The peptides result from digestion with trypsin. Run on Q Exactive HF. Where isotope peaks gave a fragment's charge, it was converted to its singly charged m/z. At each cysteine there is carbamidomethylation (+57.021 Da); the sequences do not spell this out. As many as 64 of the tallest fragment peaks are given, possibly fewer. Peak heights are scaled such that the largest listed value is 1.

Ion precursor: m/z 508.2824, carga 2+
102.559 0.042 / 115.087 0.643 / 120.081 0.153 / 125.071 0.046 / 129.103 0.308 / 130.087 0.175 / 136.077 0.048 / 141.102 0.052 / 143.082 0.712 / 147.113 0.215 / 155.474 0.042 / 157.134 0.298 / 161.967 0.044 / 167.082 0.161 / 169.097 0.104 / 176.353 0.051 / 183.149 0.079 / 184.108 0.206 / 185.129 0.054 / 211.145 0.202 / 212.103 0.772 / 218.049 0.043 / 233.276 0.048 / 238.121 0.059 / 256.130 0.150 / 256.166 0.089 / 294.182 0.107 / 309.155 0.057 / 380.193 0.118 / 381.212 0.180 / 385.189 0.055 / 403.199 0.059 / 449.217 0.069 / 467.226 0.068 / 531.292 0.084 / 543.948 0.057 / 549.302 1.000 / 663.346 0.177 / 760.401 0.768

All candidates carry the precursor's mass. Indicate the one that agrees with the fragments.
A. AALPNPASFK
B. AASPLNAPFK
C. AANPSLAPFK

Option A.

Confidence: 0.99
Peak assignments: 115.09 -> a2 | 120.08 -> F immonium | 125.07 -> b2-H2O | 129.10 -> y1-H2O | 130.09 -> y1-NH3 | 141.10 -> int PA-CO | 143.08 -> b2 | 147.11 -> y1 | 157.13 -> int AL-CO | 169.10 -> int PA | 183.15 -> int LP-CO | 184.11 -> int PN-CO | 185.13 -> int AL | 211.15 -> int LP | 212.10 -> int PN | 238.12 -> int PAS-H2O | 256.13 -> int PAS | 256.17 -> b3 | 294.18 -> y2 | 309.16 -> int PNP | 380.19 -> int PNPA | 381.21 -> y3 | 403.20 -> int PASF | 467.23 -> int PNPAS | 531.29 -> y5-H2O | 549.30 -> y5 | 663.35 -> y6 | 760.40 -> y7